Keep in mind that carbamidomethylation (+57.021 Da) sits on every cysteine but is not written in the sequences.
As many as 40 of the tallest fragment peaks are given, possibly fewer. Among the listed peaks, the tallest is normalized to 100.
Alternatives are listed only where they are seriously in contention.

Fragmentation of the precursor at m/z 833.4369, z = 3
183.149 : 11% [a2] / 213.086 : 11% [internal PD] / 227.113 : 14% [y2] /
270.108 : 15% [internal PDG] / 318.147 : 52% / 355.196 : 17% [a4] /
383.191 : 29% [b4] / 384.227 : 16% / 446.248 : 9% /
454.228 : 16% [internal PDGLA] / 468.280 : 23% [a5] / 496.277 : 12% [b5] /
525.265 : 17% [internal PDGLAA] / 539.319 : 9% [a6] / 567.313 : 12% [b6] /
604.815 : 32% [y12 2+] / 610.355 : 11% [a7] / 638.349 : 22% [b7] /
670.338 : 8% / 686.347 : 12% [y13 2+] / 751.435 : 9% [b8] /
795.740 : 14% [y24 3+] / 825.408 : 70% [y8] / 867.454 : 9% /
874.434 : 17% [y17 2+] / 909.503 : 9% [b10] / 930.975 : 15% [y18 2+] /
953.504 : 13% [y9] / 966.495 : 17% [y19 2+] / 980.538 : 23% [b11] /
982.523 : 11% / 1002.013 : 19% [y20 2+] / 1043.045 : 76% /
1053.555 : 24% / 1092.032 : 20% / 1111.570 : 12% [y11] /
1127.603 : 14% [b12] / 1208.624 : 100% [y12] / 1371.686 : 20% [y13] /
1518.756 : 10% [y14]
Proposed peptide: LPDGLAALSAAFYPSAKPLSTEAAH
How sure: 99%
Modifications: none
Molecular formula: C114H176N28O35
Calculated monoisotopic mass: 2497.2853 Da
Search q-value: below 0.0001
Protein match: Heme-transport protein, PhuT (phuT, Q9HV90)
Protein positions: 273-297
Species: Pseudomonas aeruginosa
Measured neutral mass: 2497.289 Da
Residues whose order the peaks leave open: P2-G4, S9-A10, S15-A16, P18-A23, A24-H25

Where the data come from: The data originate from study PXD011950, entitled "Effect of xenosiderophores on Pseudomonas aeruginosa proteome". The specimen is from Pseudomonas aeruginosa PAO1. Sample conditions: strain: PAO1; material: cell lysate; medium: iron-starvation medium. Cleaved with trypsin. Data were collected on Q Exactive.